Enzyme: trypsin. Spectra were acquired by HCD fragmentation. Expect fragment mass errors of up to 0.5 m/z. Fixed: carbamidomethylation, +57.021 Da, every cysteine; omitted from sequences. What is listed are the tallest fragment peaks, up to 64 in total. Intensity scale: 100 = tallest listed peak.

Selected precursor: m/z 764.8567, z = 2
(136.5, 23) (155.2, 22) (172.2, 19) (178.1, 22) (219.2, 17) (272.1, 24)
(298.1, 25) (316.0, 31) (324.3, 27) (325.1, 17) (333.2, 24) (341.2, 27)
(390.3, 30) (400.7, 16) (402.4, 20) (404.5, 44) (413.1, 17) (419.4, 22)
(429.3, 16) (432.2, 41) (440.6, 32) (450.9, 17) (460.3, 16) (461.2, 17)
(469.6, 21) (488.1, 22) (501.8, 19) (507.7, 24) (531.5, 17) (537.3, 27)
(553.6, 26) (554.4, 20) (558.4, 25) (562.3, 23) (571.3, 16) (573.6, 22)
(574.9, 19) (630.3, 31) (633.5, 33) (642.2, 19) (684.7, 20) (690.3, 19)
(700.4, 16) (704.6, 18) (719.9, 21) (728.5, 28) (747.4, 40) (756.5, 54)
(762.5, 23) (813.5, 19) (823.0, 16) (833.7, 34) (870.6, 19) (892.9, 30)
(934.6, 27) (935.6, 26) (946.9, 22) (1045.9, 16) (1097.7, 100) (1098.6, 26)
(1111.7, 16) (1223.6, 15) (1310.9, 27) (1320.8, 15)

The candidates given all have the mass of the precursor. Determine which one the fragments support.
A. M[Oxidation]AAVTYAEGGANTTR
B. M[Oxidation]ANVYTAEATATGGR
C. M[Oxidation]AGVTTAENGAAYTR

Answer: B (M[Oxidation]ANVYTAEATATGGR).

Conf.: almost certain
Fragment ions: 390.3 = y4; 461.2 = y5; 562.3 = y6; 633.5 = y7; 762.5 = y8; 833.7 = y9; 934.6 = y10; 1097.7 = y11; 1310.9 = y13; 219.2 = b2; 333.2 = b3; 432.2 = b4; 1098.6 = y11+i